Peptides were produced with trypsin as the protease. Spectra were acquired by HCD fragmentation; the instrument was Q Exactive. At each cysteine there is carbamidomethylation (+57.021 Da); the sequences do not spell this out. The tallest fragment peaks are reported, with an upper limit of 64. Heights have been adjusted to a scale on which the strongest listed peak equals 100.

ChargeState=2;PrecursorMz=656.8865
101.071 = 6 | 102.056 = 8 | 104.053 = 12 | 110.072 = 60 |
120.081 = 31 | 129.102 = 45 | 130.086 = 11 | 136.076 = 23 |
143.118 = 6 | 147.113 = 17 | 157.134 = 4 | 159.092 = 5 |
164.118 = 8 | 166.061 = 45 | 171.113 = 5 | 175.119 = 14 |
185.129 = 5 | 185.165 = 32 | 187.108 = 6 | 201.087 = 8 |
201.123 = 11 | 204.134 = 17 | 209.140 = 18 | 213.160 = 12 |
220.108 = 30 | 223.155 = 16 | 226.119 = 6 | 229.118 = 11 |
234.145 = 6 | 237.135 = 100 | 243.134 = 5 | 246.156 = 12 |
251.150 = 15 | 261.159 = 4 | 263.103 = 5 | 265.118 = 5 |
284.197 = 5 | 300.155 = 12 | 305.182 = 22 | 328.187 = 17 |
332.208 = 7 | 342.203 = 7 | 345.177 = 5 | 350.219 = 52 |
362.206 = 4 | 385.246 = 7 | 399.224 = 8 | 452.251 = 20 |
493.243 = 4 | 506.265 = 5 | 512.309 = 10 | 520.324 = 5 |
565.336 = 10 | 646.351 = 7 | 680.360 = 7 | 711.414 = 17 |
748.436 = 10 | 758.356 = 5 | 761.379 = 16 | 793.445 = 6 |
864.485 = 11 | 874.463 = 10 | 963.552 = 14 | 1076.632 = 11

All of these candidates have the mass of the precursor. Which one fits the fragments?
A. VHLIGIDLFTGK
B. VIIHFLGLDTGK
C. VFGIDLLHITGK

It's A: VHLIGIDLFTGK. Matched b and y ions per candidate: 13 for A, 4 for B and 3 for C.

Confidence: 0.99
Interpreted peaks: immonium H (110.072), immonium F (120.081), y1-H2O (129.102), y1-NH3 (130.086), int. IG-CO (143.118), y1 (147.113), int. IG (171.113), y2-NH3 (187.108), int. ID-CO (201.123), y2 (204.134), a2 (209.140), int. HL-CO (223.155), int. ID (229.118), b2 (237.135), int. HL (251.150), int. LF (261.159), int. LIG (284.197), y3 (305.182), b3-H2O (332.208), int. IDL (342.203), b3 (350.219), int. LFT (362.206), int. IGID (399.224), y4 (452.251), b5 (520.324), y5 (565.336), y6 (680.360), b7 (748.436), y7 (793.445), y9 (963.552), y10 (1076.632)